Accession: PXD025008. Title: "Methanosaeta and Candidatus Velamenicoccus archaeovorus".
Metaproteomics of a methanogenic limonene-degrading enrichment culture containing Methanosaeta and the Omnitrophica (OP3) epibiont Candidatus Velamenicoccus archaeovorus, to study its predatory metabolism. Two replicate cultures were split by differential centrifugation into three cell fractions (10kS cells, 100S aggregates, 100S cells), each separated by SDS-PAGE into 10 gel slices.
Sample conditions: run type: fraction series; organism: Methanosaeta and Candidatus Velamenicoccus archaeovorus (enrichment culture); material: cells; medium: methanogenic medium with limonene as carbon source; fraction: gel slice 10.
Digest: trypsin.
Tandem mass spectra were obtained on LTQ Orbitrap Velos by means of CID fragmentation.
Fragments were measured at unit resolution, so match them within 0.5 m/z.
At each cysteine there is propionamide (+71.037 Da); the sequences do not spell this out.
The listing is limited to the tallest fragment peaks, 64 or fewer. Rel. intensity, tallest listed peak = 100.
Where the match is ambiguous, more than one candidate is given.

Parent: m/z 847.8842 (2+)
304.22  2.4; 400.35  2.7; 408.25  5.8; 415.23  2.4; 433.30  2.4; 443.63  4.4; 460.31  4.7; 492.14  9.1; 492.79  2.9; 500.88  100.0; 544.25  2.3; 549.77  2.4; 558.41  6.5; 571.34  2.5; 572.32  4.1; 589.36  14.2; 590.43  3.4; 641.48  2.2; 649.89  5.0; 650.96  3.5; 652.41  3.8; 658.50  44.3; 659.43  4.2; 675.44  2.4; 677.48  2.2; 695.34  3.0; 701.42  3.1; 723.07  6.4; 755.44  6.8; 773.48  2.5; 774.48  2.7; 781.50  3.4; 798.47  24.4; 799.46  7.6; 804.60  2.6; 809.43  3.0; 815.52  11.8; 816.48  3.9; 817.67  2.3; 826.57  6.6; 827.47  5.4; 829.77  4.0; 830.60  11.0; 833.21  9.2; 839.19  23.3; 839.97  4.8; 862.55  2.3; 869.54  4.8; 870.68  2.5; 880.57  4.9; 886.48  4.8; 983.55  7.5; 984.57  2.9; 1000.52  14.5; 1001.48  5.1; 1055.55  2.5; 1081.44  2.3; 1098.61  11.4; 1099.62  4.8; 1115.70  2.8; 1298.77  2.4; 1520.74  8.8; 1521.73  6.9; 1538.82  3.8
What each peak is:
304.22 → y2
460.31 → y3
500.88 → y8^2
558.41 → y9^2
571.34 → y4-H2O
572.32 → y4-NH3
589.36 → y4
590.43 → y4 isotope
658.50 → y11^2
677.48 → b6-H2O
695.34 → b6
701.42 → y5-NH3
723.07 → y12^2
798.47 → y6-NH3
799.46 → y6-NH3 isotope
804.60 → y13^2
809.43 → b7
815.52 → y6
816.48 → y6 isotope
839.19 → precursor-H2O^2
862.55 → b8-H2O
869.54 → y7-NH3
870.68 → y7-NH3 isotope
880.57 → b8
886.48 → y7
983.55 → y8-NH3
984.57 → y8-NH3 isotope
1000.52 → y8
1001.48 → y8 isotope
1098.61 → y9-NH3
1099.62 → y9-NH3 isotope
1115.70 → y9
1520.74 → b13
1521.73 → b13 isotope
Rank 1: SYESIDNAPEERER, very high
Mods: none
Calculated mass: 1693.7544 Da
Error: -0.3 ppm
Bonds covered: 11 of 13
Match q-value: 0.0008
Order not shown by the fragments: S4-I5, P9-E10